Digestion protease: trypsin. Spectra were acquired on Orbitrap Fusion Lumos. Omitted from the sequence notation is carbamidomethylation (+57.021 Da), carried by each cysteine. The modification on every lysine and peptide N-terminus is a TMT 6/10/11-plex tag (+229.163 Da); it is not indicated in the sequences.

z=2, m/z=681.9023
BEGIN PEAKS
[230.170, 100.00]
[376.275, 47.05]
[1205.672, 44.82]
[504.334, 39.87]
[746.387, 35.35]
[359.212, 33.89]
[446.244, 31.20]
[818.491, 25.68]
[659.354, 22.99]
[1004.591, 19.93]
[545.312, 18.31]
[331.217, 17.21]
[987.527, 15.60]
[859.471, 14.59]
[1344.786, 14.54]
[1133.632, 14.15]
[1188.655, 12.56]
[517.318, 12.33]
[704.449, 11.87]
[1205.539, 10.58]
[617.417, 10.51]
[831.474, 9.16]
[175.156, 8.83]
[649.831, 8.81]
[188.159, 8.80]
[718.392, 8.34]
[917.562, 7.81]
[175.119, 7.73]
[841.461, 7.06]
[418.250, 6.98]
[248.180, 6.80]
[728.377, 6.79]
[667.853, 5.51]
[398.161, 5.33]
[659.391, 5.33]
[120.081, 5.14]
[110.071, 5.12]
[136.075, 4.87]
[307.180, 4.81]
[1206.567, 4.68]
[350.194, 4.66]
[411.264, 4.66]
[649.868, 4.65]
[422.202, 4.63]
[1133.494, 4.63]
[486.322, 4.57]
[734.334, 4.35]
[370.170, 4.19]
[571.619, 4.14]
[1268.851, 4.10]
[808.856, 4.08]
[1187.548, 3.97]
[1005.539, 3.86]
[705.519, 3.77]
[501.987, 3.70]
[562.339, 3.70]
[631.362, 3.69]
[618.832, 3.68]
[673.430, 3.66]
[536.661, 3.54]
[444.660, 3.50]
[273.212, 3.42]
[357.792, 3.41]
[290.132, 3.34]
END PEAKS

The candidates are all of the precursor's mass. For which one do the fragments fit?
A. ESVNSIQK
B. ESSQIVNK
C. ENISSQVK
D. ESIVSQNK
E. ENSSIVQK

Pick A, ESVNSIQK. b and y ion matches: 14 for A, 6 for B, 4 for C, 6 for D and 6 for E.

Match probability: 0.99
Fragment matches:
mz,ion
376.275,y1+
504.334,y2+
617.417,y3+
704.449,y4+
818.491,y5+
917.562,y6+
1004.591,y7+
359.212,b1+
446.244,b2+
545.312,b3+
659.354,b4+
746.387,b5+
859.471,b6+
987.527,b7+
486.322,y2-H2O+
728.377,b5-H2O+
841.461,b6-H2O+
331.217,a1+
418.250,a2+
517.318,a3+
631.362,a4+
718.392,a5+
831.474,a6+
230.170,intact tag